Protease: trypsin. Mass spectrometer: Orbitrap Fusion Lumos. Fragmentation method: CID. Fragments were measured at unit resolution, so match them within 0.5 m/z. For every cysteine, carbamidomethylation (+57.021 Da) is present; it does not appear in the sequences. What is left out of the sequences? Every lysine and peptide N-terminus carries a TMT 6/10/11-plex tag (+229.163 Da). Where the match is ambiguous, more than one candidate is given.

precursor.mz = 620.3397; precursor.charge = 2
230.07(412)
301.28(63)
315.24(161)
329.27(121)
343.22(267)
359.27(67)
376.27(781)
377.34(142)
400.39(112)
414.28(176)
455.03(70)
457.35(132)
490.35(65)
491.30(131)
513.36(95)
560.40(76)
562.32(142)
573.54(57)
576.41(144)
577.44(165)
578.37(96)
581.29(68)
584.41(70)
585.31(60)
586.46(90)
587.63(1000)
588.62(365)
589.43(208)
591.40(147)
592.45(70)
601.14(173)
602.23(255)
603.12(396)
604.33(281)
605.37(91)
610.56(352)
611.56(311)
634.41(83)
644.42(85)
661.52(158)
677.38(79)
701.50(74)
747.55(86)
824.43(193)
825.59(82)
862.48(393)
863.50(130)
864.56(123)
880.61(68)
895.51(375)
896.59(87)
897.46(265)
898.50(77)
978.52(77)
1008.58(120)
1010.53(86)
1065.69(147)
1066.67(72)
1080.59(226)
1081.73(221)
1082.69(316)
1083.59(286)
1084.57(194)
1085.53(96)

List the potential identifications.
IGLMGYNSR
Match probability: 0.99

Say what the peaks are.
376.27 [y3]; 343.22 [b1]; 897.46 [y8]; 315.24 [a1]; 1065.69 [b8]; 377.34 [y3 iso1]; 400.39 [b2]; 513.36 [b3]; 644.42 [b4]; 898.50 [y8 iso1]; 978.52 [b7]; 701.50 [b5]; 1066.67 [b8 iso1]; 880.61 [y8-NH3]; 359.27 [y3-NH3]

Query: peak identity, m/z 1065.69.
The ion b8 accounts for m/z 1065.69: the first 8 residues (IGLMGYNS), charge 1+.

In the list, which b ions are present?
b1, b2, b3, b4, b5, b7 and b8.